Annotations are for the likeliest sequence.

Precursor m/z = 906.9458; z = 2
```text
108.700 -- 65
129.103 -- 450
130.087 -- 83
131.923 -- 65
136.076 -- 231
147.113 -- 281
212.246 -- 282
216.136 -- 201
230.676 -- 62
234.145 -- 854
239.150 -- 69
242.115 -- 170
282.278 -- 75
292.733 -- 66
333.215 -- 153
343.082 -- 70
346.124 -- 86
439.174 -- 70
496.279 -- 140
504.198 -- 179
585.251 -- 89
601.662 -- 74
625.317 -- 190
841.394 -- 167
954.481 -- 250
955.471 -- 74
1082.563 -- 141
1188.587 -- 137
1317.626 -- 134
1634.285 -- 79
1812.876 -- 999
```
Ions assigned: 147.113 -> y1; 234.145 -> y2; 333.215 -> y3; 496.279 -> y4; 625.317 -> y5; 841.394 -> y7; 954.481 -> y8; 1082.563 -> y9; 504.198 -> b5; 1188.587 -> b11; 1317.626 -> b12; 129.103 -> y1-H2O; 130.087 -> y1-NH3; 216.136 -> y2-H2O; 242.115 -> b3-H2O; 585.251 -> b6-H2O; 955.471 -> b9-NH3; 346.124 -> internal TED; 136.076 -> imm. Y
Hits:
1. ASTEDVQKLTDEYVSK, probability 99%
Precursor error: -1.0 ppm; Backbone bonds with an ion: 9 of 15; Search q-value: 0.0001; Precursor neutral mass: 1811.877 Da

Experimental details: Sample source (organism): Bacillus subtilis subsp. subtilis str. 168. Conditions of this sample: strain: 168. Protein digestion was performed with trypsin. MS used: Q Exactive.